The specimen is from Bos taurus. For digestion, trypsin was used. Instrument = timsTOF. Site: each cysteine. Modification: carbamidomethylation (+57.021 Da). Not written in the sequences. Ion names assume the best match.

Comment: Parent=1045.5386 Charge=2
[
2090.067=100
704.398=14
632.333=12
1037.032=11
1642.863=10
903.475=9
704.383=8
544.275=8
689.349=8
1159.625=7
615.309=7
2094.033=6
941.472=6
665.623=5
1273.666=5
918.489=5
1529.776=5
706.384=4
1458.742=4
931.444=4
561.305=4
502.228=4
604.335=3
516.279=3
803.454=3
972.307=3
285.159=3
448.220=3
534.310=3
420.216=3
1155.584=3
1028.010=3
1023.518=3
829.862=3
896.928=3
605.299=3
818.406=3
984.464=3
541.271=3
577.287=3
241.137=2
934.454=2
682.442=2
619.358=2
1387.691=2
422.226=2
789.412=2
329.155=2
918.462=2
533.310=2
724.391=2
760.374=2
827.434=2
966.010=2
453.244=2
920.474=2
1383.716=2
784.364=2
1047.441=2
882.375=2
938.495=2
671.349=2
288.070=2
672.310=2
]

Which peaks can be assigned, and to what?
b3 285.159, b4 448.220, b5-NH3 544.275, b5 561.305, b6-NH3 615.309, b6 632.333, b7-H2O 671.349, b7 689.349, y6 704.398, y7 803.454, y16 2+ 903.475, y8 918.489, b9 931.444, prec-NH3 2+ 1037.032, b11-NH3 1155.584, y10 1159.625, y11 1273.666, y12-H2O 1383.716, y13 1458.742, y14 1529.776, y15 1642.863, prec 2090.067

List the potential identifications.
GNIYLAGQNIQDVSLESLR
Probability correct: 99%

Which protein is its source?
Iron-sulfur clusters transporter ABCB7, mitochondrial (ABCB7, E1BPL3), residues 527 to 545.

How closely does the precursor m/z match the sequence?
The error is -8.5 ppm, given a calculated m/z of 1045.5475.

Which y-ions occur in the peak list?
y6, y7, y8, y10, y11, y13, y14, y15 and y16.

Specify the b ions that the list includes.
b3, b4, b5, b6, b7 and b9.